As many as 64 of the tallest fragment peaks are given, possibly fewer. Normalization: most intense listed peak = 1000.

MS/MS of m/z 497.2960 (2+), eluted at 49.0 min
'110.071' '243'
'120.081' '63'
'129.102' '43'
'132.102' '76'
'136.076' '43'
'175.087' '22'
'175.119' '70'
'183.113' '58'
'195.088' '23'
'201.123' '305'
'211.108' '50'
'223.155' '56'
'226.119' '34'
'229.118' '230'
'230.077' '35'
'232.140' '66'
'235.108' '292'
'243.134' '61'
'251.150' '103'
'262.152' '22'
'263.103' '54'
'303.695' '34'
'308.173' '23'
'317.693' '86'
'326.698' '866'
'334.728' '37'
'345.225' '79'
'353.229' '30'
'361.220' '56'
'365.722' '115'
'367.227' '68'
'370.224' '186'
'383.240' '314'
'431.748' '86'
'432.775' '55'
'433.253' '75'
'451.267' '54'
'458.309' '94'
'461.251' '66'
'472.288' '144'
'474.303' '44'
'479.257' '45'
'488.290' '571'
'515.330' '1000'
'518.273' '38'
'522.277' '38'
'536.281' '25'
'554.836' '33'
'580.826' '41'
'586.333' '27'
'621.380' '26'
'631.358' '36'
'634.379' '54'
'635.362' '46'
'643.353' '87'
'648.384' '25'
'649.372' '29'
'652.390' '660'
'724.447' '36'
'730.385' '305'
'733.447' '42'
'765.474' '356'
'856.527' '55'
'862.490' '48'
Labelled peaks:
175.119: y1
232.140: y2
345.225: y3
458.309: y4
515.330: y5
652.390: y6
326.698: y6²⁺
765.474: y7
383.240: y7²⁺
432.775: y8²⁺
229.118: b2
479.257: b4
536.281: b5
649.372: b6
635.362: y6-NH3
211.108: b2-H2O
461.251: b4-H2O
518.273: b5-H2O
631.358: b6-H2O
201.123: a2
451.267: a4
488.290: precursor-H2O²⁺
195.088: internal HG
223.155: internal LH-CO
251.150: internal LH
308.173: internal LHG
110.071: imm(H)
Suggested sequence: EVLHGLIGR [99%]
Mods: none; Molecular formula: C44H76N14O12; Share of listed intensity explained: 68%; Bond coverage: 8 of 8; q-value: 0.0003; Taxon: Homo sapiens; Precursor neutral mass: 992.577 Da; Order not shown by the fragments: none

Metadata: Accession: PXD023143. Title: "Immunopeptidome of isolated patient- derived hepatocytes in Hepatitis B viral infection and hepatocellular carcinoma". organism=Homo sapiens. Sample details: extract: HLA-I bound peptides (immunoprecipitation). These peptides were analyzed without prior protease digestion. The instrument in this experiment was Orbitrap Fusion Lumos; ions were fragmented by HCD.